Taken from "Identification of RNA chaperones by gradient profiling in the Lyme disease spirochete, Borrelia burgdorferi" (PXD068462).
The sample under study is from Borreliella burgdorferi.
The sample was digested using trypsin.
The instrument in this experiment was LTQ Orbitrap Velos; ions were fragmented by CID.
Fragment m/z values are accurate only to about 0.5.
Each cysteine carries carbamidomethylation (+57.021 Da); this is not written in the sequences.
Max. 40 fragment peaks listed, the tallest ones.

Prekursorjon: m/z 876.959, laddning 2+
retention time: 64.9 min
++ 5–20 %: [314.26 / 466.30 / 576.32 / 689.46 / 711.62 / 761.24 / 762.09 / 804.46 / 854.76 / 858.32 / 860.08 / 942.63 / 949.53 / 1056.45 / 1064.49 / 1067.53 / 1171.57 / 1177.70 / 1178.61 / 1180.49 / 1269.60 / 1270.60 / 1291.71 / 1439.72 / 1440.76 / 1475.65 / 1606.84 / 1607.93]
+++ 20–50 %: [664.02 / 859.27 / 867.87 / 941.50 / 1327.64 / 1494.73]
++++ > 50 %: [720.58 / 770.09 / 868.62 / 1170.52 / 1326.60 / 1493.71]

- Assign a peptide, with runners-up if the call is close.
  TIVLGVNDHDINSDLK [secure]

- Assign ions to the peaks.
  b3 314.26; b5-H2O 466.30; y5 576.32; y12(2+) 664.02; y6 689.46; y13(2+) 720.58; y14(2+) 770.09; y7 804.46; precursor-H2O(2+) 867.87; y8 941.50; y8 iso1 942.63; b9 949.53; y9 1056.45; b10 1064.49; y10 1170.52; y10 iso1 1171.57; b11 1177.70; b11 iso1 1178.61; y11 1269.60; y11 iso1 1270.60; b12 1291.71; y12 1326.60; y12 iso1 1327.64; y13 1439.72; y13 iso1 1440.76; b14-H2O 1475.65; b14 1493.71; b14 iso1 1494.73; b15 1606.84; b15 iso1 1607.93